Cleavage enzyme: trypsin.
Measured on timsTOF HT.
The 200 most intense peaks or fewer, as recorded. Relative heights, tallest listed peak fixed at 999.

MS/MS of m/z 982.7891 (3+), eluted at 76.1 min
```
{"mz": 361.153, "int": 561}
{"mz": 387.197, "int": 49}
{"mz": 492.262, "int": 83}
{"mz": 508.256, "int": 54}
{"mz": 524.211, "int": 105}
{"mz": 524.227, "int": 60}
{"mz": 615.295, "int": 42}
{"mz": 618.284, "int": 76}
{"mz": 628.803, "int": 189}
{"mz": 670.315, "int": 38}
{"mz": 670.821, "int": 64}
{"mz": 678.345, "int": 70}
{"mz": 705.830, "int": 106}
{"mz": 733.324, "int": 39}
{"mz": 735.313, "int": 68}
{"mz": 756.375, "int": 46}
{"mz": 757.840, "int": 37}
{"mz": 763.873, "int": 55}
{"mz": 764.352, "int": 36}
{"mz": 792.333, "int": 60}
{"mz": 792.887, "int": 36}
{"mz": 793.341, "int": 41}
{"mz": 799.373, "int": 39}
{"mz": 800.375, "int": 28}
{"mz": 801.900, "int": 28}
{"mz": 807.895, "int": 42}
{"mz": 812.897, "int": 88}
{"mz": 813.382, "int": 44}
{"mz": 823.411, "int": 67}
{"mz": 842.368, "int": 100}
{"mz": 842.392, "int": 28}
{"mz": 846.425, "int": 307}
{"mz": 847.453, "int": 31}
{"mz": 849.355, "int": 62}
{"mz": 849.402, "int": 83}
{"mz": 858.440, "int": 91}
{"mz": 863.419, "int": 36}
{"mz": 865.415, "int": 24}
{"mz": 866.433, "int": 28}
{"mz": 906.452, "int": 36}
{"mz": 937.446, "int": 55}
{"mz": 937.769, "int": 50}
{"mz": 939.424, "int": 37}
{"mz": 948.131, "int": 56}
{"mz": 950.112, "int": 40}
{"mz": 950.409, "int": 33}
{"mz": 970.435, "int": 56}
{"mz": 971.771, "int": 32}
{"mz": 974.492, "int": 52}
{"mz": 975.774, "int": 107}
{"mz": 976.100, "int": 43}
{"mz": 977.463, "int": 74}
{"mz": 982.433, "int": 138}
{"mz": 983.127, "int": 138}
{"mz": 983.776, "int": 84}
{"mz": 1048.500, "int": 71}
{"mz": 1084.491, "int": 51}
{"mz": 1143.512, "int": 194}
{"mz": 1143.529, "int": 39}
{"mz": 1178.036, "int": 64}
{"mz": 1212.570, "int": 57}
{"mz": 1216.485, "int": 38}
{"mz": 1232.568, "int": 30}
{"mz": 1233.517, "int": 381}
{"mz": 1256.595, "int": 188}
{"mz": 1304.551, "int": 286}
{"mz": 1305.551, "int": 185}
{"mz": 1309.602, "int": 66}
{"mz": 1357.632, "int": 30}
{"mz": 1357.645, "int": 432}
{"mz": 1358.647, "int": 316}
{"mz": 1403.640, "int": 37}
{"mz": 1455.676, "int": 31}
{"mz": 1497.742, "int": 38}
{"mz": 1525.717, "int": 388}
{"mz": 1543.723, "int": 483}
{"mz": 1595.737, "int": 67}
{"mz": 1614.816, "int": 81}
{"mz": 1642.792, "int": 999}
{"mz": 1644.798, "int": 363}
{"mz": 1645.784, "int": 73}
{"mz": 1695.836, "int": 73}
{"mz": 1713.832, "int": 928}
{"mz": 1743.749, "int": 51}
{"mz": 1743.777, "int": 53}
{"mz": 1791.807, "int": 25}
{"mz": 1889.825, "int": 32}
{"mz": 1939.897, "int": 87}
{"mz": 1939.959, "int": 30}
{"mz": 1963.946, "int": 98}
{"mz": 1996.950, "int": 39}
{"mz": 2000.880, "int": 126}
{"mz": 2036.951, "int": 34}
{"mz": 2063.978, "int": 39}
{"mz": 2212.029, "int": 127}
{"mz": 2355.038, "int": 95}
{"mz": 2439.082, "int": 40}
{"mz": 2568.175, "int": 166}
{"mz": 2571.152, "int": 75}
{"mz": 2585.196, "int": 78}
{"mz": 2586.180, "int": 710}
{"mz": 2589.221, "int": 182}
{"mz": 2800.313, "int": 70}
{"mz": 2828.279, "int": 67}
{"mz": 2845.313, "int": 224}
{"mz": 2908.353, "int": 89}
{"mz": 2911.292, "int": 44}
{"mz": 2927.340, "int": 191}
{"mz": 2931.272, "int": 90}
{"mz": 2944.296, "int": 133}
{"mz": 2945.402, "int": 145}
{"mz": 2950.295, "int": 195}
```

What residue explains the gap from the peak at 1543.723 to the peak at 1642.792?
A gap of 99.069 fits valine (V), residue mass 99.068.

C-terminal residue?
Residue: methionine (M).

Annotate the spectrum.
y3+ +PNM at 361.153; y4+ +Y at 524.211; y6+ +PN at 735.313; y7+ +G at 792.333; y8+ +G at 849.355; y9+ +T at 950.409; y12+ +PEG at 1233.517; y13+ +A at 1304.551; y14+ +V at 1403.640; y26+ at 2845.313; b5+ at 618.284; b6+ +D at 733.324; b10+ at 1143.512; b11+ +I at 1256.595; b11++ at 628.803; b12+ +T at 1357.645; b13+ +W at 1543.723; b14+ +V at 1642.792; b15+ +A at 1713.832; b17+ +PE at 1939.897; b18+ +G at 1996.950; b21+ +TGG at 2212.029; b24+ +PNY at 2586.180; y12-NH3+ at 1216.485; y26-NH3+ at 2828.279; b12-H2O++ at 670.315; b12-NH3++ at 670.821; b13-H2O+ at 1525.717; b14-H2O++ at 812.897; b14-NH3++ at 813.382; b15-H2O+ at 1695.836; b24-H2O+ at 2568.175; y7+ isotope at 793.341; y13+ isotope at 1305.551; b12+ isotope at 1358.647

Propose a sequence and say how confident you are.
{"TC[Carbamidomethyl]DIKDPAQNITWVAPEGTGGPNYPNM": "99%"}

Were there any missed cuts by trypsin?
missed=1; after K5.

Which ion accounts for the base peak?
m/z: 1642.792 | Ion: b14+ | Description: the first 14 residues (TCDIKDPAQNITWV), charge 1+

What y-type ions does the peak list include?
y3, y4, y6, y7, y8, y9, y12, y13, y14 and y26.